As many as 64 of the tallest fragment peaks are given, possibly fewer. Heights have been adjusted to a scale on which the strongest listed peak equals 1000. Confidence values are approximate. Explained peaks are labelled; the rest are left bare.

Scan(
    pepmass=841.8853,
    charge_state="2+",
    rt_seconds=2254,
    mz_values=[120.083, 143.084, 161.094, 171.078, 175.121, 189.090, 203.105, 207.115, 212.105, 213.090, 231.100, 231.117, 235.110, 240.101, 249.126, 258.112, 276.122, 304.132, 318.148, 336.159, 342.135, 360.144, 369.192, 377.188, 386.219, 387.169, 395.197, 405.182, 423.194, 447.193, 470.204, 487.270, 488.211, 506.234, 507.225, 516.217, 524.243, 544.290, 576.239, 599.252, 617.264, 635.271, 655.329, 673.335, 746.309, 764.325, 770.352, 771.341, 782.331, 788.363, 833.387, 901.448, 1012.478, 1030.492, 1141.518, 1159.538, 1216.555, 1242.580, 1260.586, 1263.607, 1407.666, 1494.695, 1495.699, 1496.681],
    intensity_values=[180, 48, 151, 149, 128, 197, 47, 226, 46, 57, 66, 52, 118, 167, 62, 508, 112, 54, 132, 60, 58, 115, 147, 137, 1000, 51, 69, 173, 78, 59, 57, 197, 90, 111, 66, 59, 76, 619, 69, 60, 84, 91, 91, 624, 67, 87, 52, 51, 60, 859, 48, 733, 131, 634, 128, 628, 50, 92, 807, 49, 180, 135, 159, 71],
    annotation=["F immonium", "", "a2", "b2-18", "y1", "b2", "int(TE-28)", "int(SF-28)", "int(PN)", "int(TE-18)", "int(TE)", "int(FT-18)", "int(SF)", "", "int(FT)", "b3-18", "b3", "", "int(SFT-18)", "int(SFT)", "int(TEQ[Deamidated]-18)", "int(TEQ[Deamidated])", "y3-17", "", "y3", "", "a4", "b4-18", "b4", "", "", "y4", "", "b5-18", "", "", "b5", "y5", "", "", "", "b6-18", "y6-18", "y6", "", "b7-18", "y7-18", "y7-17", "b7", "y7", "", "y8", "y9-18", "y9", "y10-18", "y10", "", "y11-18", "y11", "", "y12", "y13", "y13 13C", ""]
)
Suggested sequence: TSSFTEQ[Deamidated]LDEGTPNR (99%)
Intensity explained: 89%; Backbone bonds with an ion: 12 of 14; Stretches of unproven order: T1-S2, P13-N14

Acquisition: Organism of origin: Homo sapiens. The proteins underwent trypsin digestion. Note that fragmentation was by HCD.